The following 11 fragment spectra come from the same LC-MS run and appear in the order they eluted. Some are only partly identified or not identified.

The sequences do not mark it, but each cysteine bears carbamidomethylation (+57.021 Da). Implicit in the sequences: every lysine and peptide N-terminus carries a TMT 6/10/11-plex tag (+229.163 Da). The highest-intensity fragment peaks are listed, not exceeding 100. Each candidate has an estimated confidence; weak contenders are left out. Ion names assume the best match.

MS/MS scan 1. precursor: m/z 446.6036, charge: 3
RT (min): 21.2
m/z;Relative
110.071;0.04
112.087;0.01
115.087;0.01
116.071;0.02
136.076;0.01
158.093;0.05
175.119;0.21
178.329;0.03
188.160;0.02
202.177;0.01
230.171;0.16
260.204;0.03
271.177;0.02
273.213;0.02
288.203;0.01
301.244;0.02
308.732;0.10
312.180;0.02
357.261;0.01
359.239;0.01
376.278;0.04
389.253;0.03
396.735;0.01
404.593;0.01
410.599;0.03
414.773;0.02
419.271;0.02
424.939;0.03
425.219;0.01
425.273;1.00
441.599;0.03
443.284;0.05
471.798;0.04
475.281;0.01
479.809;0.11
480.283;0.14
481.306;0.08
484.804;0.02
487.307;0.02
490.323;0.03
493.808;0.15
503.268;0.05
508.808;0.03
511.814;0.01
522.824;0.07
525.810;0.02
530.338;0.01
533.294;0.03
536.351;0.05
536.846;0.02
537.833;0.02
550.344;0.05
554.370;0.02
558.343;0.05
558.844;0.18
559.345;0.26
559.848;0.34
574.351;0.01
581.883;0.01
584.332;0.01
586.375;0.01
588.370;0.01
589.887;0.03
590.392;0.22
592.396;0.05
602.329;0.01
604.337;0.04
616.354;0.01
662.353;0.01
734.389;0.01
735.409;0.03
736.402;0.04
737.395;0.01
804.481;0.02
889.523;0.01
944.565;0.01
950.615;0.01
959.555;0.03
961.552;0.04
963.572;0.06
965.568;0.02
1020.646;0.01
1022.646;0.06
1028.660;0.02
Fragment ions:
ion	m/z
y1+ +R	175.12
y2+ +L	288.20
y3+ +T	389.25
y5+ +SG	533.29
y6+ +A	604.34
y7++ +K	481.31
b5++	475.28
b6++ +T	525.81
y1-NH3+	158.09
y2-NH3+	271.18
y7-NH3+	944.57
precursor-CH4SO+++	425.27
imm(R-NH3)	112.09
intact tag	230.17
Assignment: M[+15.9949]KASGTLR
Assignment confidence: probable
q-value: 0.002
Stretches of unproven order: S4-G5

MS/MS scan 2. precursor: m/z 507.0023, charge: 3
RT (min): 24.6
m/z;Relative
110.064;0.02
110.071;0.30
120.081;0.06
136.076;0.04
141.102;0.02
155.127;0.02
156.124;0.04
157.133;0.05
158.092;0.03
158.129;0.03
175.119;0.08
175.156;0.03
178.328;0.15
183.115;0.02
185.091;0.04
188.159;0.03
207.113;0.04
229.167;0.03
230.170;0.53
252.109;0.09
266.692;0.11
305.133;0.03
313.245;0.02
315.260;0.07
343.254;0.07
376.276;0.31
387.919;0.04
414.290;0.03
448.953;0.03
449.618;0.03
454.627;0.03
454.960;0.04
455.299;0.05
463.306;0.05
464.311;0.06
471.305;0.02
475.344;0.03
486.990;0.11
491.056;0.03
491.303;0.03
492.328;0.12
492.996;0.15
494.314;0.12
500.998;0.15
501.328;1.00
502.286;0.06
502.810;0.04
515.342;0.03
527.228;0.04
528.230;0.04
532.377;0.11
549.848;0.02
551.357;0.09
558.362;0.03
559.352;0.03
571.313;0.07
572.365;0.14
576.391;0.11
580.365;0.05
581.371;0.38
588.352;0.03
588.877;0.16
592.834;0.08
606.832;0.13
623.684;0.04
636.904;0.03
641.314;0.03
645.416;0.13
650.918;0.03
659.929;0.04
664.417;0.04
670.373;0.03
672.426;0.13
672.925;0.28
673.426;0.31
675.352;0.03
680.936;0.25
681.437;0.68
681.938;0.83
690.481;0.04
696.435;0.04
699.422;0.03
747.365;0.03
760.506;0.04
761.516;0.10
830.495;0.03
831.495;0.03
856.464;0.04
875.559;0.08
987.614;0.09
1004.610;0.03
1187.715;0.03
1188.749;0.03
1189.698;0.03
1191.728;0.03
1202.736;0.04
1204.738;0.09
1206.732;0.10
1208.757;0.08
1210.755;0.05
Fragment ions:
ion	m/z
y1+ +K	376.28
y2+ +R	532.38
y2++	266.69
y6++	588.88
b1+ +I	343.25
b2+ +A	414.29
b3+ +T	515.34
b5+ +KD	987.61
b5++	494.31
b6++ +R	572.37
y6-NH3++	580.37
a1+	315.26
precursor-H2O+++	501.00
precursor-NH3+++	501.33
intact tag	230.17
Assignment: IATKDRK
Assignment confidence: likely

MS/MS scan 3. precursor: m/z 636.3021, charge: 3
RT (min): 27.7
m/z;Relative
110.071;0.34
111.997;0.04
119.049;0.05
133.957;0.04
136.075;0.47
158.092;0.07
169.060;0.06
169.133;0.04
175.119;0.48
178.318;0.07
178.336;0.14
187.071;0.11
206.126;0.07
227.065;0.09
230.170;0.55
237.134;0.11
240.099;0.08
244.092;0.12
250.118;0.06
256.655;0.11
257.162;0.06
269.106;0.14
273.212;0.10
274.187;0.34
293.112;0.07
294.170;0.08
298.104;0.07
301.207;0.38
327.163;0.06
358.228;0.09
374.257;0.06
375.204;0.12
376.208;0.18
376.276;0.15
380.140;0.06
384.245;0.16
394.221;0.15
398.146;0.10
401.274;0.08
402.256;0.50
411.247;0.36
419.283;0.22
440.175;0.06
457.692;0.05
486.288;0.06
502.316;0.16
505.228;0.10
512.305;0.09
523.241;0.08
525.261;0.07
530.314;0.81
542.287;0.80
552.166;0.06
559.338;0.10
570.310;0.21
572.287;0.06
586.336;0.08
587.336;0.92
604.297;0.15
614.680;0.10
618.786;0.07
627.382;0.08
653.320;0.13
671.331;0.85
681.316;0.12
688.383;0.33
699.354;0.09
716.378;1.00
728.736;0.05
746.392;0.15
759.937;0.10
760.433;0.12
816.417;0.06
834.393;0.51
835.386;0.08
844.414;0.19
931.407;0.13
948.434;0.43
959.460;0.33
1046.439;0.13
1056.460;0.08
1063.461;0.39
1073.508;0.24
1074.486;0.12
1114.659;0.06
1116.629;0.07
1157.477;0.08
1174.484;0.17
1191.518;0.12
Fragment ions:
ion	m/z
y1+ +R	175.12
y2+ +V	274.19
y3+ +H	411.25
y3++	206.13
y4+ +M	542.29
y5+ +E	671.33
y6+ +Y	834.39
y7+ +N	948.43
y8+ +D	1063.46
y9+ +Q	1191.52
b1+ +A	301.21
b2+ +T	402.26
b3+ +Q	530.31
b4+ +G	587.34
b5+ +E	716.38
b7+ +QD	959.46
b8+ +N	1073.51
y1-NH3+	158.09
y2-NH3+	257.16
y3-NH3+	394.22
y4-NH3+	525.26
y5-H2O+	653.32
y5-H2O++	327.16
y7-NH3+	931.41
y8-NH3+	1046.44
b2-H2O+	384.25
b3-H2O+	512.31
b4-NH3+	570.31
b5-NH3+	699.35
a1+	273.21
a2+	374.26
a3+	502.32
a4+	559.34
a5+	688.38
int. GE-H2O	169.06
int. GE	187.07
int. HV	237.13
int. QD	244.09
int. MH	269.11
int. YE	293.11
imm(H)	110.07
imm(Y)	136.08
intact tag	230.17
Assignment: ATQGEQDNYEMHVR
Assignment confidence: confident
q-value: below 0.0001
Stretches of unproven order: none

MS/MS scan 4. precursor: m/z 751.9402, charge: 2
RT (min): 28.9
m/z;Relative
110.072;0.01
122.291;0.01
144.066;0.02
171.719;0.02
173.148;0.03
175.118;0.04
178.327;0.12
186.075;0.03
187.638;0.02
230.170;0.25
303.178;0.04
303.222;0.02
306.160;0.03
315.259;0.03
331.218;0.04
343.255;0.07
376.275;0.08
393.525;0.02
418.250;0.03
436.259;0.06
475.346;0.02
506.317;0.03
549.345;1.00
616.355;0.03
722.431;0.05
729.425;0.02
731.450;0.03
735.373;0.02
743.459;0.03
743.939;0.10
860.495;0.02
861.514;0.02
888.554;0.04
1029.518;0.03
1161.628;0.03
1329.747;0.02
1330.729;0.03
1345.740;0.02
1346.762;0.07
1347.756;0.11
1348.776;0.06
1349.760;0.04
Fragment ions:
ion	m/z
y1+ +K	376.28
y2+ +V	475.35
y4+ +QQ	731.45
y5+ +E	860.50
b1+ +I	343.26
b2+ +Y	506.32
a1+	315.26
imm(H)	110.07
intact tag	230.17
Assignment: IYHEQQVK
Assignment confidence: probable
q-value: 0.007
Stretches of unproven order: none

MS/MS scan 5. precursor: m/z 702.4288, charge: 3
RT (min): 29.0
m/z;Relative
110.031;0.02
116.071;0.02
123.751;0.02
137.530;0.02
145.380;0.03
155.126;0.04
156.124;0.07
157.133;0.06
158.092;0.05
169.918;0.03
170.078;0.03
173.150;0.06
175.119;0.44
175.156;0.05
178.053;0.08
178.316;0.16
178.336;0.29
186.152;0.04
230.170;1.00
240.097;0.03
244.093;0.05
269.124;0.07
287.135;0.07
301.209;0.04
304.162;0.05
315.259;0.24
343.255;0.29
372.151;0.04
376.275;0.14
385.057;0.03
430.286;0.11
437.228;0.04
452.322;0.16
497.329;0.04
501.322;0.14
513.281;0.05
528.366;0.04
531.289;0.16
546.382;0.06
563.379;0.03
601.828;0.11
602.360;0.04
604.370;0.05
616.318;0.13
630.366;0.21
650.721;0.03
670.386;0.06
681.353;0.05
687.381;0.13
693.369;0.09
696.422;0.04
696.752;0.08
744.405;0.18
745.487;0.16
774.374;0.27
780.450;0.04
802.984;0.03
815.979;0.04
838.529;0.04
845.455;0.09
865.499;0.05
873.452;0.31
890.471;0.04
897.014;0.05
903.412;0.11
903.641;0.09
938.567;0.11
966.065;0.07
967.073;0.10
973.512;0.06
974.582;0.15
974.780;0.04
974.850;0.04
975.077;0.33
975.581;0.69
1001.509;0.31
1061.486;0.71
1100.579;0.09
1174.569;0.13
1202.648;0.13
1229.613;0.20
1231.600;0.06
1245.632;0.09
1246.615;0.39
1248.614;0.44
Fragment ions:
ion	m/z
y1+ +K	376.28
y3+ +AV	546.38
y4+ +K	903.64
y4++	452.32
y7++ +KND	745.49
y9++ +AD	838.53
y10+++ +E	602.36
b1+ +A	301.21
b4+ +EAD	616.32
b7+ +KND	1202.65
b7++	601.83
b8++ +K	780.45
b9++ +A	815.98
b10++ +V	865.50
y5-NH3++	501.32
precursor-H2O+++	696.42
precursor-NH3+++	696.75
intact tag	230.17
Assignment: AEADKNDKAVK
Assignment confidence: probable
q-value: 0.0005
Stretches of unproven order: A3-D4, K5-D7
Probably co-isolated: ISAEGGEQVER, charge 2, m/z 702.37; its peaks: y1+ 175.12, y2+ 304.16, b2+ 430.29, y4+ 531.29, b4+ 630.37, y7+ 774.37, b7+ 873.45, y8+ 903.41, b8+ 1001.51, y10+ 1061.49, b9+ 1100.58

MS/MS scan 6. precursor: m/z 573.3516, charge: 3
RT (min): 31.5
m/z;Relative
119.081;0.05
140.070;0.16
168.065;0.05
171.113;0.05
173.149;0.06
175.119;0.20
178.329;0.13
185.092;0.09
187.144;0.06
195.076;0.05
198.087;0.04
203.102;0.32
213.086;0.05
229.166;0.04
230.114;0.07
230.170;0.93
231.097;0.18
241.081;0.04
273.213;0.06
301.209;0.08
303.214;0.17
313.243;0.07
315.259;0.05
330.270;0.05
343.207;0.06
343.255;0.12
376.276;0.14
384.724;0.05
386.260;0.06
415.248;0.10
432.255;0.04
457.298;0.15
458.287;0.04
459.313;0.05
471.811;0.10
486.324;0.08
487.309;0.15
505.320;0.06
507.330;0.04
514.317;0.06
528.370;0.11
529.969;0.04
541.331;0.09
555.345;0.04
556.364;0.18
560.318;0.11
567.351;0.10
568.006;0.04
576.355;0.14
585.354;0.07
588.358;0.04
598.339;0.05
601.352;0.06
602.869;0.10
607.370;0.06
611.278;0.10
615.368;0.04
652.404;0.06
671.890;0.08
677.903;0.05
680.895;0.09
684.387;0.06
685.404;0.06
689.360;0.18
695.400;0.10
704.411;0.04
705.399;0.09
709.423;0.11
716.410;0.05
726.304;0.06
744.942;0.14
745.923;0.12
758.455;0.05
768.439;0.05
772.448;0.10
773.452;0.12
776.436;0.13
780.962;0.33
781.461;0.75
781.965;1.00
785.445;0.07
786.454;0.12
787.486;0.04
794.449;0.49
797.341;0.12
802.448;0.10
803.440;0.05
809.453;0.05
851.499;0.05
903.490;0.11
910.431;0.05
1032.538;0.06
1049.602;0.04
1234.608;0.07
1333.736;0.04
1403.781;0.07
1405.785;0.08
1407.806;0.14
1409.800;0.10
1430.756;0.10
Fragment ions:
ion	m/z
y1+ +K	376.28
y2+ +E	505.32
y3+ +A	576.36
y4+ +E	705.40
y5+ +A	776.44
y6++ +K	567.35
y7++ +A	602.87
y8++ +V	652.40
y9++ +N	709.42
b1+ +A	301.21
b2+ +N	415.25
b3+ +V	514.32
b4+ +A	585.35
b5++ +K	471.81
b6++ +A	507.33
b8++ +EA	607.37
b9++ +E	671.89
y2-H2O+	487.31
a1+	273.21
a3+	486.32
intact tag	230.17
Assignment: ANVAKAEAEK
Assignment confidence: confident
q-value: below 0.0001
Stretches of unproven order: none

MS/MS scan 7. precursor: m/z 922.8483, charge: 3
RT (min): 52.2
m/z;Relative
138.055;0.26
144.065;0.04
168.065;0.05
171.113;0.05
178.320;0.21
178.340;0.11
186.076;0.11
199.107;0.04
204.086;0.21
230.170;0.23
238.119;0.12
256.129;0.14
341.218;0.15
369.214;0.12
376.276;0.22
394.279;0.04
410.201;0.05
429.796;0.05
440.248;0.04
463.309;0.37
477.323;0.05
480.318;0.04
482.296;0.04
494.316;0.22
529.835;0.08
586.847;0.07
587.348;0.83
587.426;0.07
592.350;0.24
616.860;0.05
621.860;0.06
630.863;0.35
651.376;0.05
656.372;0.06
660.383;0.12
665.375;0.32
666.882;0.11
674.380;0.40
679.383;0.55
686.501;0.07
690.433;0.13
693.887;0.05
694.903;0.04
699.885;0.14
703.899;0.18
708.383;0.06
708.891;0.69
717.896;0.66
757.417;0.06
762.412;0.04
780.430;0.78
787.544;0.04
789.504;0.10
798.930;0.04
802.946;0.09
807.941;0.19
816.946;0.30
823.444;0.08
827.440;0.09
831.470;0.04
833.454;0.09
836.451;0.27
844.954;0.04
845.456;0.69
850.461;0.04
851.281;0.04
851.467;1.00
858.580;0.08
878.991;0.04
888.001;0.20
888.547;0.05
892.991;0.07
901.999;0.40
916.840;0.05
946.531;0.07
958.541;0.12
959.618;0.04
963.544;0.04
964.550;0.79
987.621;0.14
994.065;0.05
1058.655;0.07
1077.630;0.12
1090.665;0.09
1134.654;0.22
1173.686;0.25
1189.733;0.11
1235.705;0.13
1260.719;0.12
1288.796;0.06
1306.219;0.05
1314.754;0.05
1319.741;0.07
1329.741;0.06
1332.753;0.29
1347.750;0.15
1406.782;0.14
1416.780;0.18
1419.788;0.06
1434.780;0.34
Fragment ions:
ion	m/z
y1+ +K	376.28
y2+ +S	463.31
y3+ +E	592.35
y4+ +S	679.38
y5+ +T	780.43
y6+ +A	851.47
y7+ +L	964.55
y8+ +I	1077.63
y9+ +G	1134.65
y10+ +T	1235.71
y11+ +P	1332.75
y11++	666.88
y12+ +S	1419.79
b1+ +K	587.43
b2+ +V	686.50
b3+ +T	787.54
b3++	394.28
b4+ +A	858.58
b4++	429.80
b5+ +E	987.62
b5++	494.32
b6+ +A	1058.66
b6++	529.84
b7+ +D	1173.69
b7++	587.35
b8+ +S	1260.72
b8++	630.86
b9+ +S	1347.75
b9++	674.38
b10+ +S	1434.78
b10++	717.90
b12++ +PT	816.95
b13++ +G	845.46
b14++ +I	902.00
b15++ +L	958.54
b16++ +A	994.07
y5-H2O+	762.41
y6-H2O+	833.45
y11-H2O+	1314.75
b8-H2O++	621.86
b9-H2O+	1329.74
b9-H2O++	665.38
b10-H2O+	1416.78
b10-H2O++	708.89
b11-H2O++	757.42
b12-H2O++	807.94
b13-H2O++	836.45
b14-H2O++	892.99
a10+	1406.78
precursor-H2O+++	916.84
int. GI	171.11
int. PT	199.11
int. PTG-H2O	238.12
int. PTG	256.13
int. PTGI	369.21
int. PTGIL	482.30
intact tag	230.17
Assignment: KVTAEADSSSPTGILATSESK
Assignment confidence: confident
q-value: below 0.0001
Stretches of unproven order: none

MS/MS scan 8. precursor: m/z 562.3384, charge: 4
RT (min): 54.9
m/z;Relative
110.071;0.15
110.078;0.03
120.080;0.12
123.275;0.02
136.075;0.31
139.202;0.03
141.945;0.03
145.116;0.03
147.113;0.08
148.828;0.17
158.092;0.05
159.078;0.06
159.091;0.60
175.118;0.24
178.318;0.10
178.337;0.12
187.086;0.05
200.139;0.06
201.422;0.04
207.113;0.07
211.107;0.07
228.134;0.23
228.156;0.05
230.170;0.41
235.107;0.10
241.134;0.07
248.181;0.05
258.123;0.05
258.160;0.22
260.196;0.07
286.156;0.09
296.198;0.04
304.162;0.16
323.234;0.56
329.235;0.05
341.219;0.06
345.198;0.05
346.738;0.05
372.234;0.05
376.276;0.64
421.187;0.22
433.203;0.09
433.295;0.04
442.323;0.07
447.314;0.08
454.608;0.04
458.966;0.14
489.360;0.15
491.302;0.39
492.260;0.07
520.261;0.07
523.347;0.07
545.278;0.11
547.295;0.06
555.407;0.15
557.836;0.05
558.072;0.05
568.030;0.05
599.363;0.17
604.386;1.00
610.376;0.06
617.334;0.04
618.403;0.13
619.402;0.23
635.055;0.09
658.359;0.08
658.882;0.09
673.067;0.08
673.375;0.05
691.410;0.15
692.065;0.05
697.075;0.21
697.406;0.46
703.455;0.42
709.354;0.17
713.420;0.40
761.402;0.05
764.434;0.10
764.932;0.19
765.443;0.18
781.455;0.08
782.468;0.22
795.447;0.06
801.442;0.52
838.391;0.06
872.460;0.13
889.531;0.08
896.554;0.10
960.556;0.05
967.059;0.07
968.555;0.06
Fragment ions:
ion	m/z
y1+ +R	175.12
y3++ +LK	323.23
y8+++	458.97
y11+++ +LVD	568.03
b1+ +D	345.20
b3+ +AE	545.28
b4+ +L	658.36
b6+ +VD	872.46
b8++ +KS	658.88
b11++ +VAD	801.44
b13+++ +LK	691.41
y1-NH3+	158.09
y4-NH3++	372.23
precursor-H2O++++	557.84
precursor-NH3++++	558.07
intact tag	230.17
Assignment: DAELVDKSVADLKR
Assignment confidence: probable
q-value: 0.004
Stretches of unproven order: A2-E3, V5-D6, K7-S8, V9-D11, L12-K13

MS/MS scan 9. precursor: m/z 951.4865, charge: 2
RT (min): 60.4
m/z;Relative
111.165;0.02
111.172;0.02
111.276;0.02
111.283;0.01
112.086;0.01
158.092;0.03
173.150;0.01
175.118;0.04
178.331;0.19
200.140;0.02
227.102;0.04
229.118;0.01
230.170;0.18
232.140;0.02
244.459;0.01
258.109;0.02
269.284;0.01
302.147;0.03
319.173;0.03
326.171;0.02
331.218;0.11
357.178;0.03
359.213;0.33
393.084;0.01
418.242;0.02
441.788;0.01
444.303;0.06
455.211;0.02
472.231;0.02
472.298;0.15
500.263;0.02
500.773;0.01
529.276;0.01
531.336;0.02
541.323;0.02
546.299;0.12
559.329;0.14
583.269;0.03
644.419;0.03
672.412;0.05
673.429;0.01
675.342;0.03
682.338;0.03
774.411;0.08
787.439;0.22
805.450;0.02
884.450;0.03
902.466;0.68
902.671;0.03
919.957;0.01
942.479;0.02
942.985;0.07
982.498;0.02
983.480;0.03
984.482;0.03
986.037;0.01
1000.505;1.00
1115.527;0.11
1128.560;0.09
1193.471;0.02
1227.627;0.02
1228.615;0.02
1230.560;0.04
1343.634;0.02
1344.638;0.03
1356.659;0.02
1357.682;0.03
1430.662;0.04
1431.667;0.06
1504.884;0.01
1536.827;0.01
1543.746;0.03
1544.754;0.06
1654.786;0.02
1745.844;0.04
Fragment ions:
ion	m/z
y1+ +R	175.12
y2+ +G	232.14
y3+ +S	319.17
y4+ +V	418.24
y5+ +Q	546.30
y6+ +E	675.34
y7+ +V	774.41
y9+ +PE	1000.51
y10+ +D	1115.53
y11+ +D	1230.56
y12+ +L	1343.63
y13+ +S	1430.66
y14+ +L	1543.75
b1+ +E	359.21
b2+ +L	472.30
b3+ +S	559.33
b4+ +L	672.41
b5+ +D	787.44
b6+ +D	902.47
b8+ +PE	1128.56
b9+ +V	1227.63
b10+ +E	1356.66
y1-NH3+	158.09
y3-NH3+	302.15
y5-NH3+	529.28
y9-H2O+	982.50
y9-NH3+	983.48
b3-H2O+	541.32
b6-H2O+	884.45
a1+	331.22
a2+	444.30
a3+	531.34
a4+	644.42
precursor-H2O++	942.48
int. PE	227.10
int. LD	229.12
int. EQ	258.11
int. PEV	326.17
int. VEQ	357.18
int. PEVE	455.21
int. PEVEQ	583.27
int. PEVEQV	682.34
imm(R-NH3)	112.09
intact tag	230.17
y9-NH3+ isotope	984.48
y12+ isotope	1344.64
y13+ isotope	1431.67
Assignment: ELSLDDPEVEQVSGR
Assignment confidence: confident
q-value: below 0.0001
Stretches of unproven order: P7-E8

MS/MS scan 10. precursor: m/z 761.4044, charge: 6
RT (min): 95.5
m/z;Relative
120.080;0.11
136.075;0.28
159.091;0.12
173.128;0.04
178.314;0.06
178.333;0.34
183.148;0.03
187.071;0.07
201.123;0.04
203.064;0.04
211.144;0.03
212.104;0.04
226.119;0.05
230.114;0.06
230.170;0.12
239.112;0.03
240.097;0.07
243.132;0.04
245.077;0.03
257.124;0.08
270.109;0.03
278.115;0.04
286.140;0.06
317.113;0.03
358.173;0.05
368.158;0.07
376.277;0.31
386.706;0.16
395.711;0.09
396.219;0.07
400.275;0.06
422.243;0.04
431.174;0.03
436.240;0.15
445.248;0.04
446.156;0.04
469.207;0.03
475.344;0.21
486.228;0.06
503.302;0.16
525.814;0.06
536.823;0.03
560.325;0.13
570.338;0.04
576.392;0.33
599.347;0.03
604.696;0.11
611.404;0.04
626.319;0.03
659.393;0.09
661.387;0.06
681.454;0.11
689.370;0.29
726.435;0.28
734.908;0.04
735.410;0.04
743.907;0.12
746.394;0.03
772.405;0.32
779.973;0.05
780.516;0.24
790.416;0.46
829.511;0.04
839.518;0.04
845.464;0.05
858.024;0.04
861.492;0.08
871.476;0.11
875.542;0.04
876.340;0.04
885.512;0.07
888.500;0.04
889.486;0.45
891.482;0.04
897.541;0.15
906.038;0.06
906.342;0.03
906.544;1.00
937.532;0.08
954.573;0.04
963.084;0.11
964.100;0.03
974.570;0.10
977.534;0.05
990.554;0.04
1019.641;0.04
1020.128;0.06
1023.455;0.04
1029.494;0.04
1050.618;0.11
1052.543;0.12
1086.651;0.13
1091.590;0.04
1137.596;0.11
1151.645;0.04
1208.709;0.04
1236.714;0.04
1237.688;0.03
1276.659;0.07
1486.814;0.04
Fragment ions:
ion	m/z
y1+ +K	376.28
y2+ +V	475.34
y3+ +T	576.39
y7+	1086.65
y9++ +KD	779.97
y10++ +V	829.51
y11++ +G	858.02
y12++ +P	906.54
y12+++	604.70
y13++ +L	963.08
y14++ +L	1019.64
b3+ +SSV	503.30
b4+ +G	560.33
b5+ +E	689.37
b6+ +T	790.42
b7+ +V	889.49
b8+ +Y	1052.54
y12-H2O++	897.54
y13-NH3++	954.57
b6-H2O+	772.41
b7-H2O+	871.48
a7+	861.49
int. TV-CO	173.13
int. LP-CO	183.15
int. GE	187.07
int. TV	201.12
int. LP	211.14
int. PN	212.10
int. TQ	230.11
int. EL	243.13
int. DE	245.08
int. QQ	257.12
int. YGG	278.12
int. VGE	286.14
int. TQQ	358.17
int. TQQQ	486.23
int. PGVKD	726.44
imm(Y)	136.08
imm(W)	159.09
intact tag	230.17
Assignment: SSVGETVYGGSDELSDDITQQQLLPGVKDPNLWTVK
Assignment confidence: probable
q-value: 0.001
Stretches of unproven order: S1-V3, G9-Q22, K28-D29, P30-W33

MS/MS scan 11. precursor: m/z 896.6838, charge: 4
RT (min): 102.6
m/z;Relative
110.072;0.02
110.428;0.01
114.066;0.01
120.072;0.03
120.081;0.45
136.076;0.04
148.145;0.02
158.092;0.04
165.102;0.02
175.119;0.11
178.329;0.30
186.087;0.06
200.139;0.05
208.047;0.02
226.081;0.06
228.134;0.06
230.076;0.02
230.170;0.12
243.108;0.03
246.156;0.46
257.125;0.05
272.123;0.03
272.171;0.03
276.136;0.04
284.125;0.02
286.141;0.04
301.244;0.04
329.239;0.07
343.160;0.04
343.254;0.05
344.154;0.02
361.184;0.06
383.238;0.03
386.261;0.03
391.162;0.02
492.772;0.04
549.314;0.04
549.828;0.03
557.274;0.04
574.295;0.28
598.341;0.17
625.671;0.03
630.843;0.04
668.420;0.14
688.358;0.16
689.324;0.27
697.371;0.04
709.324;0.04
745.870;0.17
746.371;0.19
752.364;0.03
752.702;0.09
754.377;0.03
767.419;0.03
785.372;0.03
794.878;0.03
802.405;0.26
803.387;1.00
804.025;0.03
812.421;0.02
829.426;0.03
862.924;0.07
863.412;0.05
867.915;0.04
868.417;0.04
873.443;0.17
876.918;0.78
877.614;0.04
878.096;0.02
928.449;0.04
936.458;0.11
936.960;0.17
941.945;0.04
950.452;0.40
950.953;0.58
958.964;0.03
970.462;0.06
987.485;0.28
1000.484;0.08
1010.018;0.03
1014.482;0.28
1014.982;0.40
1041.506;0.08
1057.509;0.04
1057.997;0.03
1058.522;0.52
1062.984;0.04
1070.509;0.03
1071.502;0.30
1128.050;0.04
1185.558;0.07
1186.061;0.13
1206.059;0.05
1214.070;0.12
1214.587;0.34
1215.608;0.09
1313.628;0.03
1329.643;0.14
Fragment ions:
ion	m/z
y1+ +R	175.12
y2+ +A	246.16
y3+ +D	361.18
y5+ +NV	574.30
y6+ +D	689.32
y7+ +L	802.41
y8+ +A	873.44
y9+ +N	987.49
y10+ +A	1058.52
y13+ +DGV	1329.64
b1+ +V	329.24
b2+ +G	386.26
b4+ +PD	598.34
b7++ +TER	492.77
b8++ +I	549.31
b9++ +Y	630.84
b10++ +D	688.36
b11++ +D	745.87
b12++ +D	803.39
b13++ +F	876.92
b14++ +F	950.45
b15++ +Q	1014.48
b16++ +N	1071.50
b17++ +L	1128.05
b18++ +D	1185.56
b19++ +G	1214.07
y1-NH3+	158.09
y3-NH3+	344.15
y5-NH3+	557.27
y7-NH3+	785.37
y9-NH3+	970.46
y10-NH3+	1041.51
b12-NH3++	794.88
b13-H2O++	867.92
b14-NH3++	941.95
b16-NH3++	1062.98
a1+	301.24
int. AN	186.09
int. NL-CO	200.14
int. NL	228.13
int. DN	230.08
int. QN	243.11
int. ANA	257.13
int. DGV	272.12
int. FQ	276.14
int. LDG	286.14
int. NLD	343.16
imm(F)	120.08
imm(Y)	136.08
intact tag	230.17
b11++ isotope	746.37
b13-H2O++ isotope	868.42
b14++ isotope	950.95
b15++ isotope	1014.98
b18++ isotope	1186.06
Assignment: VGPDTERIYDDDFFQNLDGVANALDNVDAR
Assignment confidence: confident
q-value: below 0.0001
Stretches of unproven order: P3-D4, T5-R7, N26-V27

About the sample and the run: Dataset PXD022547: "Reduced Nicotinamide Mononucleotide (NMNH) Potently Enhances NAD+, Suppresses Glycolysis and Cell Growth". The origin of the sample is Homo sapiens. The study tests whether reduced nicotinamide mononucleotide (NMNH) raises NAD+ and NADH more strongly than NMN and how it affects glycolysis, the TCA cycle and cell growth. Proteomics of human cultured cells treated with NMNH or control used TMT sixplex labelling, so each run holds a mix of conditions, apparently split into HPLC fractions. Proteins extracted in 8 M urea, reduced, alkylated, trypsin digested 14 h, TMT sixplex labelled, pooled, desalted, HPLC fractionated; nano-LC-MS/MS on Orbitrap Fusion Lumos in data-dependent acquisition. Recorded for this sample: material: cultured cells. The proteins were cleaved with trypsin. Recorded with HCD fragmentation (instrument: Orbitrap Fusion Lumos).